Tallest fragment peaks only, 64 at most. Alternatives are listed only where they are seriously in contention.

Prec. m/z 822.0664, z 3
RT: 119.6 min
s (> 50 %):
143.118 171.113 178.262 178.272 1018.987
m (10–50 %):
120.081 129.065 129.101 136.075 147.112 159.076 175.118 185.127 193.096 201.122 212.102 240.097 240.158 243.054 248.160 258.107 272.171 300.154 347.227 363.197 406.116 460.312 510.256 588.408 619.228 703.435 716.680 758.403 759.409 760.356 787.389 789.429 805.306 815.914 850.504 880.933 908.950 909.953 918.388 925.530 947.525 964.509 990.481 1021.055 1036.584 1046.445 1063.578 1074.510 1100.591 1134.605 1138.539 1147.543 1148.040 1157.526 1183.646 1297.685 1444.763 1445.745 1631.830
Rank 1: AVEQGYE[+57.0215]DAFNFWFDKLVTK, likely; alternatively AVEQGYED[+57.0215]AFNFWFDKLVTK, unlikely
Organism: Saccharomyces cerevisiae; Neutral mass: 2463.177 Da
Annotation (top candidate):
- 120.081: immonium F
- 129.101: y1-H2O+
- 136.075: immonium Y
- 143.118: a2+
- 147.112: y1+
- 171.113: b2+
- 201.122: VT internal
- 240.097: EQ-H2O internal
- 248.160: y2+
- 258.107: EQ internal
- 300.154: b3+
- 347.227: y3+
- 460.312: y4+
- 588.408: y5+
- 703.435: y6+
- 758.403: y12++
- 815.914: y13++
- 850.504: y7+
- 908.950: y14++
- 990.481: y15++
- 1018.987: y16++
- 1036.584: y8+
- 1074.510: y17-NH3++
- 1138.539: y18-H2O++
- 1147.543: y18++
- 1148.040: y18++ M+1
- 1183.646: y9+
- 1297.685: y10+
- 1444.763: y11+

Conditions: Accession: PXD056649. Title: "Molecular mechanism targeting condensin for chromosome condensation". Sample species: Saccharomyces cerevisiae. Sample conditions: material: recombinant Sgo1 (350-590) with Ycg1 (6-932, delta 499-555)-Brn1 (384-529); treatment: BS3 crosslinking; extract: gel band, trypsin digest. Digestion: trypsin. Run on Orbitrap Fusion Lumos.